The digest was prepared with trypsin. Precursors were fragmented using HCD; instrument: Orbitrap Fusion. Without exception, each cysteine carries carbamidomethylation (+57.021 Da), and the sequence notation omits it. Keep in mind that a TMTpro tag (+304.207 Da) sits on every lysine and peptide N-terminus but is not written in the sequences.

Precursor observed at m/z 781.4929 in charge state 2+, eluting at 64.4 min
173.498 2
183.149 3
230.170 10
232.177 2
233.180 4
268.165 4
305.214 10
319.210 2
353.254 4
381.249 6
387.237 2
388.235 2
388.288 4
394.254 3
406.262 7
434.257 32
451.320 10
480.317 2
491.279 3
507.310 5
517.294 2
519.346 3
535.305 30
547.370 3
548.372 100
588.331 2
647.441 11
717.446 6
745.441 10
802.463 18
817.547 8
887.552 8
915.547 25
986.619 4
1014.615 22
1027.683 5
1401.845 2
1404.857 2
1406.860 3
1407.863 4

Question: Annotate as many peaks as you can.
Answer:
m/z 268.165: internal PIG
m/z 305.214: whole tag
m/z 381.249: internal PIGL
m/z 406.262: a1
m/z 434.257: b1
m/z 451.320: y1
m/z 480.317: internal PIGLV
m/z 507.310: a2
m/z 517.294: b2-H2O
m/z 535.305: b2
m/z 548.372: y2
m/z 647.441: y3
m/z 717.446: a4
m/z 745.441: b4
m/z 802.463: b5
m/z 817.547: y5
m/z 887.552: a6
m/z 915.547: b6
m/z 986.619: a7
m/z 1014.615: b7
m/z 1027.683: y7

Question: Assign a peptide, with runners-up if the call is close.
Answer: ETPIGLVPK (0.99)

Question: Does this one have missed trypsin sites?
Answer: Zero.